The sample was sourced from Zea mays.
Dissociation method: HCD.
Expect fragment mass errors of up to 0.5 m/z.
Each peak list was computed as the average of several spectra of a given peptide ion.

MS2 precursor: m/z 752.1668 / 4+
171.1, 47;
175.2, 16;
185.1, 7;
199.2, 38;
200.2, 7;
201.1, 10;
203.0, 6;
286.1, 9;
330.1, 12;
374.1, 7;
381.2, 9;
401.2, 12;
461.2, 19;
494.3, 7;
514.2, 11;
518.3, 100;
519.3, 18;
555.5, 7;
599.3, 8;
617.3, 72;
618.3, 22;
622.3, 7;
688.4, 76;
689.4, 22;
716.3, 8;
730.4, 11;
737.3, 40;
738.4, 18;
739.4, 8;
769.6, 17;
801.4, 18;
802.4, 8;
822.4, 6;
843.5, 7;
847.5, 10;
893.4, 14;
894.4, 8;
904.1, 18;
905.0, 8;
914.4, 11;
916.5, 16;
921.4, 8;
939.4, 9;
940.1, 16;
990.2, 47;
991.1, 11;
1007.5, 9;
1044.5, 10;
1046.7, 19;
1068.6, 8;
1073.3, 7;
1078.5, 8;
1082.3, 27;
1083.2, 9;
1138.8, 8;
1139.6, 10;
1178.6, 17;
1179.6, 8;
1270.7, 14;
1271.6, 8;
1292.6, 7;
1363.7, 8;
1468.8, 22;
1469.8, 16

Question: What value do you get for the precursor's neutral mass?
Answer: 3004.638 Da, from (m/z − 1.00728) × 4.

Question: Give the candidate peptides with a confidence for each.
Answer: VVMATDLLALTALRPPGEIGADIAVGSAQR
Assignment confidence: 99%

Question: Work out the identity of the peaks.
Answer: a2 at 171.1 | y1 at 175.2 | b2 at 199.2 | y2-NH3 at 286.1 | b3 at 330.1 | y3 at 374.1 | b4 at 401.2 | y4 at 461.2 | y10^2 at 494.3 | y5 at 518.3 | y5 isotope at 519.3 | b6-H2O or y6-H2O at 599.3 | y6 or b6 at 617.3 | y7 at 688.4 | y7 isotope at 689.4 | b7 at 730.4 | y16^2 at 769.6 | y8 at 801.4 | y8 isotope at 802.4 | b8 at 843.5 | y17^2 at 847.5 | y18^2 at 904.1 | b9 at 914.4 | y9 at 916.5 | y19^2 at 939.4 | y20^2 at 990.2 | y11 at 1044.5 | y21^2 at 1046.7 | y22-H2O^2 at 1073.3 | y22^2 at 1082.3 | y23^2 at 1138.8 | y12-H2O at 1139.6 | b14 at 1468.8 | b14 isotope at 1469.8

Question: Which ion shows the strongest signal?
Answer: The ion at m/z 518.3 is y5, corresponding to the last 5 residues (GSAQR), charge 1+.